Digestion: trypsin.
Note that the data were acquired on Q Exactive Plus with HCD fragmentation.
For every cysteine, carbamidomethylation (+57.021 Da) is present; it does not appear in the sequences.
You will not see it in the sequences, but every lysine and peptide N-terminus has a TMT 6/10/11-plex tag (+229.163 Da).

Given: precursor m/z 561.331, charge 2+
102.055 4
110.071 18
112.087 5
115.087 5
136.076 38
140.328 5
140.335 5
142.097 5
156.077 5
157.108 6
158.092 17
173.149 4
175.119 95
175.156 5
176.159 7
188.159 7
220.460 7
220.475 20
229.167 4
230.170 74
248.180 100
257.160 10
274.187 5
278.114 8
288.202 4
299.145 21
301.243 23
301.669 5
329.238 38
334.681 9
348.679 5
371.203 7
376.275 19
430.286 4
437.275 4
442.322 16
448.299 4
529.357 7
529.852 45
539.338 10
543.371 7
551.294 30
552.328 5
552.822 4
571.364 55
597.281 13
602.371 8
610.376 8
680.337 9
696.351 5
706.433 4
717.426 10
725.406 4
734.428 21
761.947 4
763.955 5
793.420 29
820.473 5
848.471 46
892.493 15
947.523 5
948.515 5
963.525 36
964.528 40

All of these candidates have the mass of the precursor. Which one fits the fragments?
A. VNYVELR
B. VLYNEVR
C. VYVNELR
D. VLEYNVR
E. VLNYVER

It is D, VLEYNVR. Number of matched b and y ions: 5 for A, 8 for B, 5 for C, 10 for D and 6 for E.

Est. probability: 0.99
Assigned peaks: {"y1": 175.119, "y2": 274.187, "y4": 551.294, "y5": 680.337, "y6": 793.420, "b1": 329.238, "b2": 442.322, "b3": 571.364, "b4": 734.428, "b5": 848.471, "y1-H2O": 157.108, "y1-NH3": 158.092, "y2-NH3": 257.160, "y3-NH3": 371.203, "a1": 301.243, "a3": 543.371, "a4": 706.433, "a5": 820.473, "prec-H2O^2": 552.328, "prec-NH3^2": 552.822, "internal YN": 278.114, "immonium E": 102.055, "immonium R-NH3": 112.087, "immonium Y": 136.076, "cleaved tag": 230.170}